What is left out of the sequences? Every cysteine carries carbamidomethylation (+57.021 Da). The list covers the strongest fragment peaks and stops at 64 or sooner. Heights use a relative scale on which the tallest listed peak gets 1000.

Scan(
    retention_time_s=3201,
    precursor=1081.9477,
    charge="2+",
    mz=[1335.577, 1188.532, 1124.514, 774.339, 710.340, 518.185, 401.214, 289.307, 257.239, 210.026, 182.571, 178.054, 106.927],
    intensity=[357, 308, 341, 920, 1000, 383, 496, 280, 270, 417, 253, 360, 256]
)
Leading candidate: EDGSFYEFGEDIPEM(ox)PER - low
Neutral mass: 2161.881 Da
Ions assigned: y3 (401.214), b5-18 (518.185), y6 (774.339), y10 (1188.532), y11 (1335.577)

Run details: Proteins were digested with trypsin. Peptides were fragmented with HCD and the spectra were recorded on Q Exactive.